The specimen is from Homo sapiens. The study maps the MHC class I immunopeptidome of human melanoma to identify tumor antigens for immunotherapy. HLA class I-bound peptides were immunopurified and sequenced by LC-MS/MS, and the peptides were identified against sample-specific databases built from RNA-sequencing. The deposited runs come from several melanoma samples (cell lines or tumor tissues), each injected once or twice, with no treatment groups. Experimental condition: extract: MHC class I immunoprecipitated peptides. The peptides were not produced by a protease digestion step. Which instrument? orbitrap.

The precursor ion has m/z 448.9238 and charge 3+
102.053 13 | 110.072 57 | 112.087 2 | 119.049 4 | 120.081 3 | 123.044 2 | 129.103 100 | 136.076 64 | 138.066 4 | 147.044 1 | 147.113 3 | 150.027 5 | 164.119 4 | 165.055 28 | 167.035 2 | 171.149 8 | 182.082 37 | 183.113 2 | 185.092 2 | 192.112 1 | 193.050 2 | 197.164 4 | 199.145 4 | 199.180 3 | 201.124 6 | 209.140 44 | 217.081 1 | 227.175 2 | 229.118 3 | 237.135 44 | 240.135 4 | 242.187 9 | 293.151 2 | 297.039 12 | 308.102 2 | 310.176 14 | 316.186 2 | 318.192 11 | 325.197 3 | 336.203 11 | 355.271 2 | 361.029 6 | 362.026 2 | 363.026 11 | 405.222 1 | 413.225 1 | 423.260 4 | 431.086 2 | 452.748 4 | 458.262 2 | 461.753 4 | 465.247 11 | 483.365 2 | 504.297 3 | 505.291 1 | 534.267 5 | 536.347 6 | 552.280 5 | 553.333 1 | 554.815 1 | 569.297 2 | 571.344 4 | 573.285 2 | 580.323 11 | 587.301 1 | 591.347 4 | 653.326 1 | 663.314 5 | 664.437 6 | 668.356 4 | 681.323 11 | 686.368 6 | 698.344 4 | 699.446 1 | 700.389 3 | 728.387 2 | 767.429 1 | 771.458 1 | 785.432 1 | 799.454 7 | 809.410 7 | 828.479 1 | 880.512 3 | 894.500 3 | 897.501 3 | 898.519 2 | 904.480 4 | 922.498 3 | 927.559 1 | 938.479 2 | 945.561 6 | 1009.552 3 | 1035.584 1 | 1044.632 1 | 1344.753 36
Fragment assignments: 182.082: y1 +Y; 310.176: y2 +K; 423.260: y3 +L; 536.347: y4 +L; 664.437: y5 +K; 880.512: y7 +SE; 1009.552: y8 +E; 554.815: y9^2 +V; 237.135: b2 +HV; 336.203: b3 +V; 465.247: b4 +E; 552.280: b5 +S; 681.323: b6 +E; 809.410: b7 +K; 922.498: b8 +L; 461.753: b8^2; 1035.584: b9 +L; 293.151: y2-NH3; 318.192: b3-H2O; 534.267: b5-H2O; 663.314: b6-H2O; 904.480: b8-H2O; 452.748: b8-H2O^2; 209.140: a2; 653.326: a6; 894.500: a8; 1344.753: prec; 171.149: int. VV-CO; 199.145: int. VV; 199.180: int. LL-CO; 201.124: int. VE-CO; 217.081: int. ES; 227.175: int. LL; 229.118: int. VE; 242.187: int. KL; 355.271: int. KLL; 458.262: int. SEKL; 483.365: int. KLLK; 110.072: immonium H; 136.076: immonium Y
Proposed peptide: HVVESEKLLKY
Confidence: 99%
Competing matches: n/a
Modified residues: none
Formula: C62H101N15O18
Explained intensity: 60%
Bond coverage: 9 of 10
Protein: Tetratricopeptide repeat protein 39B (TTC39B, Q5VTQ0)
Residues: 610-620
Species: Homo sapiens
Measured neutral mass: 1343.750 Da
Stretches of unproven order: H1-V2